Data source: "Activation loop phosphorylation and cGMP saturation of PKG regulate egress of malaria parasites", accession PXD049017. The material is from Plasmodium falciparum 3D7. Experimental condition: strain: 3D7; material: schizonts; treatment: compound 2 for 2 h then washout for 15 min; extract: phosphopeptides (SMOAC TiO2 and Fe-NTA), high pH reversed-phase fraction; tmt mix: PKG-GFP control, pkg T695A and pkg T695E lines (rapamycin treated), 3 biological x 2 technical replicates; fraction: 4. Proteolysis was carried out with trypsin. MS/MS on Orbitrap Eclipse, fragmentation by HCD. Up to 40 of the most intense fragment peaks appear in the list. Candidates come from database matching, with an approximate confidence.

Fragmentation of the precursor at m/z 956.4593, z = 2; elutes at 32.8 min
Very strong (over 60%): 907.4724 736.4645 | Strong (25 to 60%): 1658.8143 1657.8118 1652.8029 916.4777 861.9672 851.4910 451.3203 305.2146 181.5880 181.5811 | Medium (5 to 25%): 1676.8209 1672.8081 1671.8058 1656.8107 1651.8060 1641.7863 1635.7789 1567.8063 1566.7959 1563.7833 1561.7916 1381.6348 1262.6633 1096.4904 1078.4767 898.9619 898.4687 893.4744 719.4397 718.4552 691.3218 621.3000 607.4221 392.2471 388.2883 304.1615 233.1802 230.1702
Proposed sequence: (tmtpro)-SC(cam)S(ph)INDDERK(tmtpro), 99%
PTMs: a TMTpro tag on the N-terminus, carbamidomethylation on C2, phosphorylation on S3 and a TMTpro tag on K10; Chemical formula: C62[13C]14H129N18[15N]4O30PS; Precursor mass error: -0.7 ppm; Bond coverage: 5 of 9; Species: Plasmodium falciparum; Measured neutral mass: 1910.904 Da; Residues whose order the peaks leave open: C2-D6
Peak assignments: {"305.2146": "whole tag", "392.2471": "b1", "451.3203": "y1", "607.4221": "y2", "621.3000": "b3-H3PO4", "718.4552": "y3-H2O", "719.4397": "y3-NH3", "736.4645": "y3", "851.4910": "y4", "907.4724": "precursor-H3PO4++", "1078.4767": "b7-H3PO4", "1262.6633": "y8-H3PO4"}